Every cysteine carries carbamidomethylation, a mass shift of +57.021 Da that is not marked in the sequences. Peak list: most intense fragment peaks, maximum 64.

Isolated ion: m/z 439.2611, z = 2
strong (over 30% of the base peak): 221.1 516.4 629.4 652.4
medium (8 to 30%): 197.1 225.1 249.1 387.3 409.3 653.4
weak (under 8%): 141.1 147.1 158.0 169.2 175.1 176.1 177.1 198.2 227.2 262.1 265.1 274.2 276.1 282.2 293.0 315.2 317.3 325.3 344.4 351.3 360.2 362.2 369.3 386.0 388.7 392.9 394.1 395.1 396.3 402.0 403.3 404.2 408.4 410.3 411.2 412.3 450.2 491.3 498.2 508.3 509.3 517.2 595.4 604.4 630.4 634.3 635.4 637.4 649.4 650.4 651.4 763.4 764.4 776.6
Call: TFIEIVR, confident
PTMs: none
Elemental formula: C41H68N10O11
Calculated monoisotopic mass: 876.5069 Da
Bond coverage: 6 of 6
Protein's organism: Mesomycoplasma hyopneumoniae
Precursor neutral mass: 876.508 Da
Peak annotations: 175.1 y1, 221.1 a2, 249.1 b2, 274.2 y2, 315.2 y5(2+), 362.2 b3, 369.3 y3-H2O, 387.3 y3, 388.7 y6(2+), 491.3 b4, 516.4 y4, 517.2 y4 13C, 629.4 y5, 630.4 y5 13C

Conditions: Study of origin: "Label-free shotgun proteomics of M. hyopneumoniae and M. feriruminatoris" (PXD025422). Species listed for the study: Mesomycoplasma hyopneumoniae 232 and Mycoplasma feriruminatoris. Conditions of this sample: strain: 232; material: cells; medium: Hayflick medium without glucose with 0.5% sodium pyruvate; time: 48 h growth. The digestion used trypsin. Instrument: LTQ Orbitrap Velos (fragmentation by CID). MS2 resolution: low (0.5 m/z tolerance).